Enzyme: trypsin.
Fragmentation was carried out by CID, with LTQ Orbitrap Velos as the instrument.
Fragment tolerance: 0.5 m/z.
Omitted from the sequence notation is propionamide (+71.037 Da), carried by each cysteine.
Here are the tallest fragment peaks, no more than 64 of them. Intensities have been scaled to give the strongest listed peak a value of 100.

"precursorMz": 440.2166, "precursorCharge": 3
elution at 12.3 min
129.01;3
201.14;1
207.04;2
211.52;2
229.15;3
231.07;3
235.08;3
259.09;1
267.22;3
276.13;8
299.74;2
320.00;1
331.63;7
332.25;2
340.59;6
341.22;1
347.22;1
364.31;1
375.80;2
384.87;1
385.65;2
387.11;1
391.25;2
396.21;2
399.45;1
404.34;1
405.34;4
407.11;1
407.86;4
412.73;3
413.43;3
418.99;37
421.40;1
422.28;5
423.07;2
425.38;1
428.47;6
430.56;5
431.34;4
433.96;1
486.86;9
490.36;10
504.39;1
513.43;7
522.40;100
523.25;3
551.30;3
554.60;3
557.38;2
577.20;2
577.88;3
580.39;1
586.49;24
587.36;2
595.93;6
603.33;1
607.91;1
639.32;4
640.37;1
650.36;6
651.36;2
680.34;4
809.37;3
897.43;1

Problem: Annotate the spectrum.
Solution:
276.13	b(2)
340.59	y(5)²⁺
422.28	y(3)
486.86	y(7)²⁺
522.40	y(8)²⁺
551.30	y(4)
586.49	y(9)²⁺
639.32	b(5)
640.37	b(5) M+1
680.34	y(5)
809.37	y(6)

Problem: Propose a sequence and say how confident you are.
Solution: FKAYEEEM[Oxidation]KK
Reliability: 0.99
Could also be: none in contention

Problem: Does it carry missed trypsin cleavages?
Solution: n = 2; after K2 and K9.

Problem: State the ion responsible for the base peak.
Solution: For m/z 522.40, the assignment is y(8)²⁺: the last 8 residues (AYEEEMKK), charge 2+.

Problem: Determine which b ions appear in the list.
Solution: b2 and b5.

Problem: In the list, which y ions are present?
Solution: y3, y4, y5, y6, y7, y8 and y9.